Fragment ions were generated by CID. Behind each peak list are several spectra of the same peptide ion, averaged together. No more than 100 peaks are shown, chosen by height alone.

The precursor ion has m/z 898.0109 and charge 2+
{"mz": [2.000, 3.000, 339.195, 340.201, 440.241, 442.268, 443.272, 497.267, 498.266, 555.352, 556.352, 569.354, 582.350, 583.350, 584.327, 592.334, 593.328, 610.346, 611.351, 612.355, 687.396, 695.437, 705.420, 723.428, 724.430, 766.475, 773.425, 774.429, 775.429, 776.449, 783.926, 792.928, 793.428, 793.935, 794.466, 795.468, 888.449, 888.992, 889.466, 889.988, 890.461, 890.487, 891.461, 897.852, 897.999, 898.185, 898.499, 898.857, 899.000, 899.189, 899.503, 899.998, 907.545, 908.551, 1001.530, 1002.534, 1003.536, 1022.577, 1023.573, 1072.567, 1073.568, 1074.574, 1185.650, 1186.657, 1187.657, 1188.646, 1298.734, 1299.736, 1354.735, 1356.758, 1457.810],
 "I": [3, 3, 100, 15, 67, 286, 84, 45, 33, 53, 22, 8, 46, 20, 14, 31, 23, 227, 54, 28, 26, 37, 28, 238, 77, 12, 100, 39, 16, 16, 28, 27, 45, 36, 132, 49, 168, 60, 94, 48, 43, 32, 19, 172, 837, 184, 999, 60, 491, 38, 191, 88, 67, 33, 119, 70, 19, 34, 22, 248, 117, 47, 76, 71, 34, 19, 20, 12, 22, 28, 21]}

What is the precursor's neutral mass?
Subtract 1.00728 from the m/z and multiply the result by 2: 1794.007 Da.

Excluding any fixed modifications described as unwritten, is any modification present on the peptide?
None to report.

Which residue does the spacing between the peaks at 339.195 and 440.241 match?
Spacing 101.046 -> threonine (T), residue mass 101.048.

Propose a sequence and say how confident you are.
PLQTGLIAIDSMIPIGR (prob. 0.99)

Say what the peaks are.
442.268 [y4]; 555.352 [y5 +I]; 773.425 [y7 +SM]; 888.449 [y8 +D]; 1001.530 [y9 +I]; 1072.567 [y10 +A]; 1185.650 [y11 +I]; 593.328 [y11++]; 1298.734 [y12 +L]; 792.928 [y15++ +QTG]; 339.195 [b3 +PLQ]; 440.241 [b4 +T]; 497.267 [b5 +G]; 610.346 [b6 +L]; 723.428 [b7 +I]; 794.466 [b8 +A]; 907.545 [b9 +I]; 1022.577 [b10 +D]; 584.327 [y11-H2O++]; 783.926 [y15-H2O++]; 592.334 [b6-H2O]; 705.420 [b7-H2O]; 776.449 [b8-H2O]; 582.350 [a6]; 695.437 [a7]; 766.475 [a8]; 888.992 [parent-H2O++]; 897.999 [parent++]; 340.201 [b3 iso1]; 443.272 [y4 iso1]; 556.352 [y5 iso1]; 583.350 [a6 iso1]; 611.351 [b6 iso1]; 612.355 [b6 iso2]; 724.430 [b7 iso1]; 774.429 [y7 iso1]; 775.429 [y7 iso2]; 793.428 [y15++ iso1]; 793.935 [y15++ iso2]; 795.468 [b8 iso1]; 889.466 [y8 iso1]; 890.461 [y8 iso2]; 891.461 [y8 iso3]; 898.499 [parent++ iso1]; 899.000 [parent++ iso2]; 899.503 [parent++ iso3]; 908.551 [b9 iso1]; 1002.534 [y9 iso1]; 1003.536 [y9 iso2]; 1023.573 [b10 iso1]; 1073.568 [y10 iso1]; 1074.574 [y10 iso2]; 1186.657 [y11 iso1]; 1187.657 [y11 iso2]; 1188.646 [y11 iso3]; 1299.736 [y12 iso1]